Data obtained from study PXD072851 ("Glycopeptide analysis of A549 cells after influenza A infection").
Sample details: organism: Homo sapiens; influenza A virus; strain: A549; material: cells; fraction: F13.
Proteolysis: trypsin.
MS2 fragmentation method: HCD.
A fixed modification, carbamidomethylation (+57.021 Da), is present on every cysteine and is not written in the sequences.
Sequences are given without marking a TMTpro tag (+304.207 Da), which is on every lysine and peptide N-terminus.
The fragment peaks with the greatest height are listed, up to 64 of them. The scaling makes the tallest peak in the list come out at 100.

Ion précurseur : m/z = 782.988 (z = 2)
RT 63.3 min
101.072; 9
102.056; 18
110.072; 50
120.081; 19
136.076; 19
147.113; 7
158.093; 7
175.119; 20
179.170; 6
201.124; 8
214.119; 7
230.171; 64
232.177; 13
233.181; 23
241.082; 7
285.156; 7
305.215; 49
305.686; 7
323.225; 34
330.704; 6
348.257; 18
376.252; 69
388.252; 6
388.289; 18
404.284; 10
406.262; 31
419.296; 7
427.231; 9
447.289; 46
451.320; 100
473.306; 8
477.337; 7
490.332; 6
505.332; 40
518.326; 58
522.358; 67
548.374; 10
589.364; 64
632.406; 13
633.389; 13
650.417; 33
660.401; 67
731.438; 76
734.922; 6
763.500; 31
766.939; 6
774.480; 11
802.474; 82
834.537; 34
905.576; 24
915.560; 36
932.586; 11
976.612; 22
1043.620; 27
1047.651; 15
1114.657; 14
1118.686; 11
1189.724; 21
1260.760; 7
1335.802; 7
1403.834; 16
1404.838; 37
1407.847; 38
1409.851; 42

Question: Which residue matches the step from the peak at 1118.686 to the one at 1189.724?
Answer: The spacing comes out at 71.038. That corresponds to alanine (A), residue mass 71.037.

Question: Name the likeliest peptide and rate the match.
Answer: AAAAAAALQAK 99%

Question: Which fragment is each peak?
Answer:
ion	m/z
y1	451.320
y2	522.358
y3	650.417
y4	763.500
y5	834.537
y6	905.576
y7	976.612
y8	1047.651
y9	1118.686
y10	1189.724
b1	376.252
b2	447.289
b3	518.326
b4	589.364
b5	660.401
b6	731.438
b7	802.474
b8	915.560
b9	1043.620
b10	1114.657
y2-17	505.332
y3-18	632.406
y3-17	633.389
a1	348.257
a2	419.296
a3	490.332
prec-17^2	774.480
int(AAA)	214.119
int(AAAA)	285.156
imm(Q)	101.072
cleaved tag	305.215

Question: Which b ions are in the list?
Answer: b1, b2, b3, b4, b5, b6, b7, b8, b9 and b10.

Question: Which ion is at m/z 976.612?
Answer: The identity of the m/z 976.612 peak is y7: the last 7 residues (AAALQAK), charge 1+.